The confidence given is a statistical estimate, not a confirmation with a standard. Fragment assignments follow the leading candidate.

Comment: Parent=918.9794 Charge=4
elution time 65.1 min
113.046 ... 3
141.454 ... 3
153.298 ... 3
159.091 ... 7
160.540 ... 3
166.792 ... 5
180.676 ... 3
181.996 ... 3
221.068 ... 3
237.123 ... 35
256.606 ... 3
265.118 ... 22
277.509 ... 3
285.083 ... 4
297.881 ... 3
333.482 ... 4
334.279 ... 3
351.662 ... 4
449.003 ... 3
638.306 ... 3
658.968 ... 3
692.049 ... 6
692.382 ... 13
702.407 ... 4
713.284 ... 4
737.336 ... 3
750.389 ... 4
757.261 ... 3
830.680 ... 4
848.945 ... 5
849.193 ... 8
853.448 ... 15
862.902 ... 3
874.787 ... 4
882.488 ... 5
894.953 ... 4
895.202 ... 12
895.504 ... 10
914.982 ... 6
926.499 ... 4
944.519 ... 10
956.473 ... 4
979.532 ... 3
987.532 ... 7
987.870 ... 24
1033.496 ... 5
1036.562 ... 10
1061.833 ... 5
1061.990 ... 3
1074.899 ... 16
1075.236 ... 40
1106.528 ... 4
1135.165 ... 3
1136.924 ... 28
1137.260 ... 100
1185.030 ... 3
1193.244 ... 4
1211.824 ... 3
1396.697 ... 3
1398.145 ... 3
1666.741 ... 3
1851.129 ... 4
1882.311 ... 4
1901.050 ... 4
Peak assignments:
159.091 → immonium W
237.123 → a2
265.118 → b2
692.049 → y19+++
692.382 → y19+++ isotope
713.284 → b5
882.488 → y16++
895.504 → y24+++
944.519 → y25+++
987.532 → y26+++
1036.562 → y27+++
1074.899 → y28+++
1075.236 → y28+++ isotope
1136.924 → y29+++
1137.260 → y29+++ isotope
1398.145 → b23++
Top candidate: TYWDFEFPRPFLPNVDFVGGLHC[Carbamidomethyl]KPAKPLPK (0.90)
PTMs: carbamidomethylation on C23 | Chemical formula: C177H254N42O42S | Monoisotopic mass: 3671.8752 Da | Intensity explained: 59% | Backbone bonds with an ion: 9 of 30 | Order not shown by the fragments: T1-Y2, P8-L12, P13-V15, D16-C23, K24-K31

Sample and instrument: The sample is from Homo sapiens. Sample conditions: clinical group: histologically normal; time: adult; material: liver; extract: SDS-PAGE gel protein fractionation; method: gel fractionation, LTQ Orbitrap Velos; fraction: 15. The proteins had been digested by trypsin. Method used for fragmentation: HCD.